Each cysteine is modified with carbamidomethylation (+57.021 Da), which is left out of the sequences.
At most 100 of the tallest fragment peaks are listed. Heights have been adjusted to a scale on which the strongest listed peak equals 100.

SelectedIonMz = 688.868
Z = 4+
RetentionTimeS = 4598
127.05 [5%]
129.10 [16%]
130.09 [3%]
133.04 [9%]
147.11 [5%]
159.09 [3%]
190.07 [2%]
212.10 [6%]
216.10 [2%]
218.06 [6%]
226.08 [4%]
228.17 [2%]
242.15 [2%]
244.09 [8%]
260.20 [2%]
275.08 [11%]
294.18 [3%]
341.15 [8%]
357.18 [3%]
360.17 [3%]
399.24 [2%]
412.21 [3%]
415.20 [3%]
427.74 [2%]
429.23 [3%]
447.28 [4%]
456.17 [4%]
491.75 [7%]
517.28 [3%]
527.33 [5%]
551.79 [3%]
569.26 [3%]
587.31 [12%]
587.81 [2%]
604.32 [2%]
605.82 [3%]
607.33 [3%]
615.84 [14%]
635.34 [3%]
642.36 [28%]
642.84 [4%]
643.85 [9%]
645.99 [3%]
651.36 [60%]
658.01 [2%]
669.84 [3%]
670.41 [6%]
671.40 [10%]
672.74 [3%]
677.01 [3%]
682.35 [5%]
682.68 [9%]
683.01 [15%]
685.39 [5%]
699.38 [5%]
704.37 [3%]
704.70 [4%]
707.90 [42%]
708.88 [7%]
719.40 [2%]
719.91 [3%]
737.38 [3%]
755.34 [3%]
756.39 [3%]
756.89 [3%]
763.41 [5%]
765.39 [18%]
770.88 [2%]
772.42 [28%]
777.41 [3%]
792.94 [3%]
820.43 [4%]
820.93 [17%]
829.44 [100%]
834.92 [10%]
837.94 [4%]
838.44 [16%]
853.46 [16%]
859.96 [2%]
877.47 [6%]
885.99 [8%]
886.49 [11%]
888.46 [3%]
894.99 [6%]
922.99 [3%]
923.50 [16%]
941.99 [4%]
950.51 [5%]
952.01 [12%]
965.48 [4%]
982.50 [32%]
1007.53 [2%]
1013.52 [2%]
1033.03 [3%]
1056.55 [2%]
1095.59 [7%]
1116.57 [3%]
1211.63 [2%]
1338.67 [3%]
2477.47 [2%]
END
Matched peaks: y1-H2O (129.10), y1-NH3 (130.09), y1 (147.11), immonium W (159.09), int. PN (212.10), int. NT (216.10), int. NE-H2O (226.08), b2 (228.17), int. NE (244.09), int. PNE (341.15), int. NEI (357.18), int. WLD (415.20), int. DPNE (456.17), b8²⁺ (491.75), b4 (527.33), y10-NH3²⁺ (607.33), y10²⁺ (615.84), b5 (642.36), y11-NH3²⁺ (642.84), y11²⁺ (651.36), b11²⁺ (669.84), y12-NH3²⁺ (699.38), y18³⁺ (704.37), y18³⁺ isotope (704.70), y12²⁺ (707.90), y13-H2O²⁺ (763.41), y13²⁺ (772.42), y14-H2O²⁺ (820.43), y14-NH3²⁺ (820.93), y14²⁺ (829.44), b7 (853.46), y15-NH3²⁺ (877.47), y15²⁺ (885.99), y15²⁺ isotope (886.49), y16-NH3²⁺ (941.99), y16²⁺ (950.51), b8-NH3 (965.48), b8 (982.50), y17²⁺ (1007.53), b9 (1095.59), b11 (1338.67)
Putative peptide: KVWLDPNEINEIANTNSRQNIRK
Certainty: confident, 99%
PTMs: none
Formula: C118H194N38O38
Calculated mass: 2751.4416 Da
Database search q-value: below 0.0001
From protein: Ribosomal protein L19 (LOC113496638, A0A7E5VTX2)
Protein positions: 21-43
Species: Trichoplusia ni
Measured neutral mass: 2751.443 Da
Order not shown by the fragments: K1-V2, W3-L4, N14-R22

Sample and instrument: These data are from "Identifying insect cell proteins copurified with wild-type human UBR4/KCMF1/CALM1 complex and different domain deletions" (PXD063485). This sample is of Trichoplusia ni origin. Sample conditions: strain: High Five cells; material: purified recombinant human UBR4/KCMF1/CALM1 complex with copurified insect proteins; extract: HisTrap affinity and size-exclusion purification. Digested with trypsin. Fragmentation: HCD; instrument: Orbitrap Exploris 480.